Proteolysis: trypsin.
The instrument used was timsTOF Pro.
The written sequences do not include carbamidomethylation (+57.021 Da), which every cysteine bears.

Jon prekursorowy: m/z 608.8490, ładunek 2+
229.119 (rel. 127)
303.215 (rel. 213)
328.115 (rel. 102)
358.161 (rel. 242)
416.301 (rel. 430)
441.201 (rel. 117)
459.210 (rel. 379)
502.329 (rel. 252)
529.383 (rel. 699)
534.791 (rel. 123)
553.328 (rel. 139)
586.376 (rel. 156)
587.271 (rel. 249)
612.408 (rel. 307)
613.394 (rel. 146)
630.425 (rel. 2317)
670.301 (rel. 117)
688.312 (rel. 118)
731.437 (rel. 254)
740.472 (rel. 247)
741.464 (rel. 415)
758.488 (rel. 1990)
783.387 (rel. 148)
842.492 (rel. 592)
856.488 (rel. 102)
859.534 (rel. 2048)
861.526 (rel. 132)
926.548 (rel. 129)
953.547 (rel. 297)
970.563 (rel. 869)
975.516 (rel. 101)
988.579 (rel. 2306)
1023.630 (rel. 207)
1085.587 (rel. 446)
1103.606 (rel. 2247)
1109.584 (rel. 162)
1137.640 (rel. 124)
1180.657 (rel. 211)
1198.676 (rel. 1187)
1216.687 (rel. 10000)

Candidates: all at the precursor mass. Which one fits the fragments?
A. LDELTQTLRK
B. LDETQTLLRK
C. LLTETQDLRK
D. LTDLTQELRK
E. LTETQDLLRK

The answer is B, LDETQTLLRK. Matched b and y ions stand at 7 for A, 13 for B, 3 for C, 3 for D and 5 for E.

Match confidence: very strong, 99%
Identified fragments:
229.119 b2
303.215 y2
358.161 b3
416.301 y3
441.201 b4-H2O
459.210 b4
529.383 y4
587.271 b5
612.408 y5-H2O
613.394 y5-NH3
630.425 y5
670.301 b6-H2O
688.312 b6
740.472 y6-H2O
741.464 y6-NH3
758.488 y6
783.387 b7-H2O
859.534 y7
970.563 y8-H2O
988.579 y8
1085.587 y9-H2O
1103.606 y9
1216.687 parent